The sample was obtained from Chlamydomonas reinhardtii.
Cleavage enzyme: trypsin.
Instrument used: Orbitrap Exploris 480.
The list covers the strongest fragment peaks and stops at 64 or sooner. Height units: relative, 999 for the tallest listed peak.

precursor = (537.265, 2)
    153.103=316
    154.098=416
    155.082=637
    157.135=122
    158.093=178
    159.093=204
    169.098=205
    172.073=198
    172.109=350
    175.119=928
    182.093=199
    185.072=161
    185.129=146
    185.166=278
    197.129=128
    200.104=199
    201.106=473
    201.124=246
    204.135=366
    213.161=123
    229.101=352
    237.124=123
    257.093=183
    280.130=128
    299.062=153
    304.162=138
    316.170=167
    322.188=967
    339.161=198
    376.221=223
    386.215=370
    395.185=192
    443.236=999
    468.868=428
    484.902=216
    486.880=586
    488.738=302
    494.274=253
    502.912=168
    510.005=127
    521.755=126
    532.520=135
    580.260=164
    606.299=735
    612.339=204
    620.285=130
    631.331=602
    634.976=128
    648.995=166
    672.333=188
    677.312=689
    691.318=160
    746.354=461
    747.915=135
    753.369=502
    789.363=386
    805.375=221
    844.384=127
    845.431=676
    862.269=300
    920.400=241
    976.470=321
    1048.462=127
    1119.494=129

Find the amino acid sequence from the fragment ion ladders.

The precursor m/z of 537.265 at charge 2+ translates to a neutral mass of 1072.515 Da.

Reading from the C-terminal end, the y series starts at water plus a proton (19.018):
y1 175.119: +156.101 = R
y ion 494.274: +319.155 = a gap (could be R + Y, in either order)
y ion 631.331: +137.057 = H
y ion 746.354: +115.023 = D
y ion 845.431: +99.077 = V
y ion 976.470: +131.039 = M
Difference between MH+ and the last y ion: 97.05 = P

b series | from N-terminus | start H+ (1.007):
b2 229.101: +228.094 = a gap (could be D + L/I, or E + V, or M + P, or N + N, in either order)
b ion 580.260: +351.159 = a gap that this step does not resolve

Putting the steps together: PMVDH[gap 319.155]R. This is not a full sequence.

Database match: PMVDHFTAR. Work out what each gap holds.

319.155 = FTA (calculated 319.153)
Its calculated mass is 1072.512 Da, and the precursor gives 1072.515.

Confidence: high
Assignments: {"175.119": "y1", "494.274": "y4", "631.331": "y5", "316.170": "y5++", "746.354": "y6", "845.431": "y7", "976.470": "y8", "488.738": "y8++", "229.101": "b2", "580.260": "b5", "158.093": "y1-NH3", "201.106": "a2"}